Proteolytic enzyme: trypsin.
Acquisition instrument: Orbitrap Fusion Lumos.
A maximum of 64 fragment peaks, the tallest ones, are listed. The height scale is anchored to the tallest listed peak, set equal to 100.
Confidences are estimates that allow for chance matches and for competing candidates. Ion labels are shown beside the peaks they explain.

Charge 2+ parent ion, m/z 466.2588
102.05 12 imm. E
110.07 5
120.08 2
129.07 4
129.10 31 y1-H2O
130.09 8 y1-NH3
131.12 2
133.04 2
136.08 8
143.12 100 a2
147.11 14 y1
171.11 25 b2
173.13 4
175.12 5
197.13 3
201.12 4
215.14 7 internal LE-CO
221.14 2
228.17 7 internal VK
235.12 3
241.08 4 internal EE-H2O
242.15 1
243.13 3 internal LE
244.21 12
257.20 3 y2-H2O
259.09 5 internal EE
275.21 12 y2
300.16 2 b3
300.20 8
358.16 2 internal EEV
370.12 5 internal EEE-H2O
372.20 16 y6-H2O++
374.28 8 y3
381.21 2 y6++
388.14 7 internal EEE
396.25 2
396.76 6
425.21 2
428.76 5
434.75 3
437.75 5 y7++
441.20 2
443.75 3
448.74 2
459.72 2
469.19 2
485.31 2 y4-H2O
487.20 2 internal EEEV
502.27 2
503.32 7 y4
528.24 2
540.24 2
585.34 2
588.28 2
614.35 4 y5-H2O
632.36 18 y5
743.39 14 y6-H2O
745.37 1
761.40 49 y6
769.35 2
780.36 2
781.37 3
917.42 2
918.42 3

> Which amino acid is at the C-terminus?
Lysine [K].

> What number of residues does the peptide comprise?
Peptide length = 8 residues.

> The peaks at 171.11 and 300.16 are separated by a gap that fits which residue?
A residue mass of 129.04, that of glutamate (E), matches the observed gap of 129.05.

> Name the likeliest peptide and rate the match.
GLEEEVKK (secure, 99%)

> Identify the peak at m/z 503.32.
m/z 503.32 is labelled y4, which refers to the last 4 residues (EVKK), charge 1+.